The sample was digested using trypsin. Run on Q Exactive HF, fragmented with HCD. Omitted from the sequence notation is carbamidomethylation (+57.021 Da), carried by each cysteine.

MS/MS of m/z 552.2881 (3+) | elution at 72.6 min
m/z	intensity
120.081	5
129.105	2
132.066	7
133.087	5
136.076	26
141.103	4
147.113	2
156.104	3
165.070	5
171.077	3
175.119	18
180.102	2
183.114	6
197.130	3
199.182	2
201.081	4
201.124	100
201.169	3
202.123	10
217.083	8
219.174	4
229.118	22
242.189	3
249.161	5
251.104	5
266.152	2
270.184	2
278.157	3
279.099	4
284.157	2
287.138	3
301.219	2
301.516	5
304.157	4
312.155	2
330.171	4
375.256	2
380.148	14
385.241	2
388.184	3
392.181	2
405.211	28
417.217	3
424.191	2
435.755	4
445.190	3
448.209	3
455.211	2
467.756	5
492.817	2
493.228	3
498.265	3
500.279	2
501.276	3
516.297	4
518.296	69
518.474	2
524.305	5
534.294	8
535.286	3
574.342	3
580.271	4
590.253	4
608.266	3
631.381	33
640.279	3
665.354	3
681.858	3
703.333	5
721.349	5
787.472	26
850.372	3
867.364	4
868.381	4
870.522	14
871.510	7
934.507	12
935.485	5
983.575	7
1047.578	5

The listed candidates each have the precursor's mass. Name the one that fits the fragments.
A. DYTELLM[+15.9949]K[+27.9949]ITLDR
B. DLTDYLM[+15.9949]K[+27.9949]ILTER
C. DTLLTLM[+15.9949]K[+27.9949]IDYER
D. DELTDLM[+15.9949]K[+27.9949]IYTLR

Choose B, DLTDYLM[+15.9949]K[+27.9949]ILTER.

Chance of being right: 0.90
Assigned peaks:
Imm-Y	136.076
y1	175.119
a2	201.124
internal TD	217.083
b2	229.118
internal K[+27.9949]I-CO	242.189
internal DY-CO	251.104
internal K[+27.9949]I	270.184
internal DY	279.099
y2-NH3	287.138
y2	304.157
b3-H2O	312.155
b3	330.171
internal TDY	380.148
y3-NH3	388.184
internal DYL	392.181
y3	405.211
internal LM[+15.9949]K[+27.9949]	417.217
internal YLM[+15.9949]	424.191
y7-CH4SO^2	435.755
b4	445.190
y7^2	467.756
internal LTDY	493.228
y4-H2O	500.279
y4-NH3	501.276
y4	518.296
y8^2	524.305
b5-H2O	590.253
b5	608.266
y5	631.381
b6-H2O	703.333
b6	721.349
y6	787.472
b7-H2O	850.372
b7	868.381
y7	934.507
y8	1047.578